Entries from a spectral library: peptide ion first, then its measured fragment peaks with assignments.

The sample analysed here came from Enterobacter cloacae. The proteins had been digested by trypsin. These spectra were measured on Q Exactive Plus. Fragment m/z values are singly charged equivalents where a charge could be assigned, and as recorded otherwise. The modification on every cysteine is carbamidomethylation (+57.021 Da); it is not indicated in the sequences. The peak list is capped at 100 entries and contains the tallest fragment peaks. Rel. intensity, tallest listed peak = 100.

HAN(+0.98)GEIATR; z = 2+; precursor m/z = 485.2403
70.066 12
72.082 32
74.061 6 Imm-T
84.045 9 Imm-E-H2O
84.082 51
86.097 19 Imm-L/I
101.108 3
102.055 2 Imm-E
110.072 74 Imm-H
112.087 3 Imm-R-NH3
120.081 3
126.055 5
127.087 6
129.066 2
129.103 57
130.087 31
136.077 4
138.067 3
143.082 9
143.119 2
147.113 64
154.050 4
157.061 2
157.108 4 y1-H2O
157.134 20
173.129 14
175.119 15 y1
181.110 12 a2
185.129 14
191.086 7
200.141 3
201.124 4
209.105 26 b2
218.150 22
219.080 4
226.120 2
232.141 2
237.088 6
244.166 9
246.158 5
246.182 6
255.096 13
265.084 4
276.167 31 y2
282.114 3
283.094 15
296.136 8 a3
300.118 2
306.120 2 b3-H2O
310.115 5
317.218 11
324.128 2 b3
354.141 2
355.204 2
362.601 3
363.718 2
366.053 3
371.115 4
384.139 5
395.208 2
413.175 6
432.202 3
438.702 4
448.215 4
452.725 5
453.228 6
454.276 6
455.203 3
460.288 4 y4
467.720 6
475.730 4
516.273 2
541.312 29
583.284 6
585.275 20
636.225 3
646.357 12 y6
647.349 2
653.251 4
654.324 29
670.352 10
686.323 32
707.260 11
724.285 6
725.400 20
728.363 4
734.518 2
753.394 25
761.380 28 y7
785.393 11
796.428 5
824.417 10
832.417 30 y8
842.429 2
888.410 13
906.418 12
924.423 8
952.432 40
967.450 19
970.542 100
Match confidence: confident, 99%

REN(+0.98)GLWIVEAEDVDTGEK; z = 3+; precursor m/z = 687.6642
143.118 13
147.113 8 y1
159.092 16 Imm-W
169.097 4
171.113 7
173.092 4
173.129 42
175.120 14
183.055 6
183.149 4
185.165 4
186.124 25
187.087 4
201.087 4
201.124 27
213.160 4
214.119 14
216.098 8
229.118 12
240.171 5
244.093 10
246.157 4
262.141 4
285.154 6
301.177 4
315.167 43 y3-H2O
333.179 7 y3
342.214 6
345.227 4
357.179 7
386.241 6
400.185 4
401.180 16 b3
414.237 8
434.226 26 y4
435.728 5 b7^2
485.265 5 b8^2
504.296 19
531.325 12
549.254 20 y5
571.286 23 b5
597.301 3
627.294 9
648.323 16 y6
660.373 23
670.363 5
698.331 19 b12-H2O^2
729.370 17 a6
733.381 7
748.340 4
757.365 100 b6
761.378 25
763.352 21 y7
773.467 13
773.865 4
774.457 13
802.461 7
811.417 9
836.492 4
842.453 23 a7
870.449 76 b7
874.383 4 y8-H2O
888.482 26
889.484 36
892.391 29 y8
894.420 4
903.517 7
907.538 8
941.516 8
945.459 11
948.478 6
959.519 42
960.521 82
963.429 40 y9
969.515 22 b8
982.502 4
983.495 7
1017.551 22
1020.608 4
1059.592 25
1063.503 4
1074.461 11 y10-H2O
1076.521 4
1092.472 39 y10
1098.566 5 b9
1117.666 32
1130.634 10
1155.601 6
1173.635 61
1191.537 18 y11
1193.570 4
1348.635 8
1527.702 8
1592.696 4
1609.716 21
1658.803 12
1722.788 20
1849.911 5
1876.875 9
2021.027 4
Match confidence: confident, 98%

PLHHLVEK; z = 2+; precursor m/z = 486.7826
70.066 55 Imm-P
70.721 4
72.082 78 Imm-V
74.061 12
75.056 11
84.045 10 Imm-E-H2O
84.082 31 Imm-K-NH3
86.097 100 Imm-L/I
87.056 4
88.040 3
101.072 3
102.056 12 Imm-E
110.072 32 Imm-H
112.088 3
115.087 4
120.081 11
127.087 5
129.066 8
129.103 76 y1-H2O
130.087 21 y1-NH3
136.076 16
141.067 4
143.082 3
143.118 4
147.113 29 y1
155.082 3
157.098 9
157.134 3
158.092 3
159.077 3
159.113 5
169.061 10
171.114 2
175.119 22
183.113 5
183.150 33 a2
185.166 3
186.088 14
187.108 2
187.145 2
197.130 5
201.124 3
210.025 3
211.145 9 b2
214.066 3
215.140 3
223.108 15
230.150 2
240.135 5
246.128 5
251.150 11 int. LH
258.145 13 y2-H2O
274.187 8
275.125 10 int. HH
276.155 13 y2
283.145 7
299.678 5 b5^2
306.145 10
311.140 7
334.177 5
345.226 10
348.203 5 b3
350.221 4 int. HLV
370.199 5
371.241 30
375.225 6 y3
385.231 2
388.212 6 int. LHH
413.731 3 b7^2
430.249 2
457.271 3
458.311 9
469.207 12
478.279 4
536.310 6
554.339 3
570.351 3 a5
573.336 9
577.296 2
597.302 8
598.346 10 b5
602.328 9
616.318 6
625.368 22 y5
639.313 3
684.375 3
697.413 6 b6
697.418 9
701.402 5
702.379 7
715.413 3
717.398 4
760.401 2
762.426 61 y6
767.408 12
789.410 32
826.456 5 b7
875.513 12 y7
887.479 6
973.576 39
Match confidence: probable, 95%